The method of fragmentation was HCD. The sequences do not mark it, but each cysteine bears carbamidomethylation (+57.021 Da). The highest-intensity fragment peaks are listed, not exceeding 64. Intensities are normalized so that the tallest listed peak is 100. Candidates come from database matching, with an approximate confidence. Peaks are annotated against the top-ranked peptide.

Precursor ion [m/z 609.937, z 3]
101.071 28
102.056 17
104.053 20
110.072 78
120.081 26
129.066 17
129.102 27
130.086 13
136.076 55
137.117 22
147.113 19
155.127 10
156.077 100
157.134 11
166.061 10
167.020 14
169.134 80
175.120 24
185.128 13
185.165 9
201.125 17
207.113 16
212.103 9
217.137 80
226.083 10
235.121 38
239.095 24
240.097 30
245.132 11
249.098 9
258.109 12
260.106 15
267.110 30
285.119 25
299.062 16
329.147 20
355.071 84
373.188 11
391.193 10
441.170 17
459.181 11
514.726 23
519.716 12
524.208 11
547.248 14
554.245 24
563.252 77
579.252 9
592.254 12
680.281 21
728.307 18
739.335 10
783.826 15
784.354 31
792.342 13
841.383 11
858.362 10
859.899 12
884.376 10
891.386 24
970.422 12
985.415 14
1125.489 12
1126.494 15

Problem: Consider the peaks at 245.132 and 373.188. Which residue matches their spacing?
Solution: Gap: 128.056 | Match: glutamine (Q) | Residue mass: 128.059

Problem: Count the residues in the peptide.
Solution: 15 residues in total.

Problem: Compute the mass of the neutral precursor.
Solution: Subtract 1.00728 from the m/z and multiply the result by 3: 1826.789 Da.

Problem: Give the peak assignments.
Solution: 156.077: y1 +H; 285.119: y2 +E; 547.248: y4 +YV; 891.386: y7 +SQE; 514.726: y8++ +H; 1125.489: y9 +P; 563.252: y9++; 728.307: y12++ +NTD; 792.342: y13++ +Q; 245.132: b2 +IM; 373.188: b3 +Q; 267.110: y2-H2O; 554.245: y9-H2O++; 783.826: y13-NH3++; 217.137: a2; 235.121: int(PH); 240.097: int(QE-H2O); 258.109: int(QE); 260.106: int(MQ); 459.181: int(QNTD); 579.252: int(PHSQE); 101.071: imm. Q; 102.056: imm. E; 104.053: imm. M; 110.072: imm. H; 136.076: imm. Y; 1126.494: y9 13C

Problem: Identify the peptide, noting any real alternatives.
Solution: IMQNTDPHSQEYVEH
ID confidence: 0.99
Lower-ranked matches: none in contention

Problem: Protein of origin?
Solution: Eukaryotic translation initiation factor 3 subunit C-like protein (EIF3CL, B5ME19), residues 459 to 473 (shared; other genes: 1).

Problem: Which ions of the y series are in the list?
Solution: y1, y2, y4, y7, y8, y9, y12 and y13.

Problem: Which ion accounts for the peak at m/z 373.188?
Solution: The ion b3 gives the peak at m/z 373.188; it corresponds to the first 3 residues (IMQ), charge 1+.

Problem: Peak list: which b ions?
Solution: b2 and b3.